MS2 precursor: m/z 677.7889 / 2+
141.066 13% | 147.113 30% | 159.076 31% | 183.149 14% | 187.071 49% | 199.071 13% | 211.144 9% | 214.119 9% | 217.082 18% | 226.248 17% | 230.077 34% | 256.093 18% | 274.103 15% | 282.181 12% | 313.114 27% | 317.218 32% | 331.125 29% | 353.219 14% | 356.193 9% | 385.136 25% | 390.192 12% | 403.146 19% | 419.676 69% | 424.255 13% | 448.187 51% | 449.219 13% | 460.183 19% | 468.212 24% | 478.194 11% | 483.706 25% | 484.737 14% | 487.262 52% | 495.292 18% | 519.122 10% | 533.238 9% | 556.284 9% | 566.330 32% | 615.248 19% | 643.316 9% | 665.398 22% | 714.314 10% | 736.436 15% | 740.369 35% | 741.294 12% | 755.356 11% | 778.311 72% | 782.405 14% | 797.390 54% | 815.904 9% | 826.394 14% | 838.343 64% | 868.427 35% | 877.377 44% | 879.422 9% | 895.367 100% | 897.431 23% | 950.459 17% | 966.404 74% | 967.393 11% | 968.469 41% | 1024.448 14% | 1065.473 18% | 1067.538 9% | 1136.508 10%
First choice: DNTFVYM(+15.99)C(+47.98)GLK
Certainty: 90%
Mods: oxidation on M7 and trioxidation on C8
Formula: C57H87N13O21S2
Matched intensity: 24%
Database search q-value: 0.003
Residues whose order the peaks leave open: D1-N2, G9-L10
Annotation: 147.113 = y1, 317.218 = y3, 468.212 = y4, 615.248 = y5, 778.311 = y6, 877.377 = y7, 1024.448 = y8, 230.077 = b2, 331.125 = b3, 478.194 = b4, 714.314 = y6-64, 313.114 = b3-18, 460.183 = b4-18, 519.122 = int YM(+15.99)C(+47.98)G

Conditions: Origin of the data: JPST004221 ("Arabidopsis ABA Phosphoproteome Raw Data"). Taxonomy: Arabidopsis thaliana. Phosphopeptides enriched by HAMMOC (hydroxy acid-modified metal oxide chromatography); label-free quantification by data-dependent acquisition on a Q Exactive. Experimental condition: strain: Col-0; genotype: wild type; material: shoot; treatment: abscisic acid (ABA); dose: 50 µM; time: 90 min; extract: phosphopeptide enrichment (HAMMOC). Proteins were subjected to digestion with trypsin. Acquired on Q Exactive with HCD.